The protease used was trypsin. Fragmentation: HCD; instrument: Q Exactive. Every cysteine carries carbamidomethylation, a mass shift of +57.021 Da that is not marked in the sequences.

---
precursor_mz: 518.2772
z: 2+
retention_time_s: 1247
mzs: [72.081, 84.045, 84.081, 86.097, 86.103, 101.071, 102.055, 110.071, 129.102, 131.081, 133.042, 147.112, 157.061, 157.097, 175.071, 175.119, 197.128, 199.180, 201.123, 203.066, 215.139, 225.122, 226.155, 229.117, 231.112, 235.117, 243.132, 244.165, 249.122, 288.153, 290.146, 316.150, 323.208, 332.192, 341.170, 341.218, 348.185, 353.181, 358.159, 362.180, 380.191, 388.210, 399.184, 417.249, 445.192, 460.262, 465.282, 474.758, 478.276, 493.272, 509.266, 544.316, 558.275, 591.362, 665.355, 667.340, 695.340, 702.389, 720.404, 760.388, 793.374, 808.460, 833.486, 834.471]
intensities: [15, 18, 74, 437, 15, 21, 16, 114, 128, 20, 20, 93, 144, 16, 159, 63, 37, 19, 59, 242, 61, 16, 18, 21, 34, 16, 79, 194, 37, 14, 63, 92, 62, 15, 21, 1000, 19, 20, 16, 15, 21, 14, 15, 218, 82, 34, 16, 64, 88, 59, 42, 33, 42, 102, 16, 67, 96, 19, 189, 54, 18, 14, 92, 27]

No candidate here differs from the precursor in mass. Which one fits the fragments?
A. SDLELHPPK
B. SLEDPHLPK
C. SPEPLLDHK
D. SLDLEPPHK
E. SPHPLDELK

A, SDLELHPPK. The b and y ion matches total 14 for A, 6 for B, 2 for C, 7 for D and 2 for E.

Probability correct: 99%
Fragment ions:
84.045 → E-18 immonium
84.081 → K-17 immonium
86.097 → L/I immonium
102.055 → E immonium
110.071 → H immonium
129.102 → y(1)-18
147.112 → y(1)
175.071 → a(2)
201.123 → int(DL-28)
203.066 → b(2)
215.139 → int(LE-28)
225.122 → int(LE-18)
226.155 → y(2)-18
229.117 → int(DL)
235.117 → int(HP)
243.132 → int(LE)
244.165 → y(2)
288.153 → a(3)
316.150 → b(3)
323.208 → y(3)-18
341.218 → y(3)
358.159 → int(DLE)
362.180 → int(ELH-18)
380.191 → int(ELH)
417.249 → y(7)(2+)
445.192 → b(4)
460.262 → y(4)-18
474.758 → y(8)(2+)
478.276 → y(4)
509.266 → p-18(2+)
558.275 → b(5)
591.362 → y(5)
667.340 → a(6)
695.340 → b(6)
702.389 → y(6)-18
720.404 → y(6)
833.486 → y(7)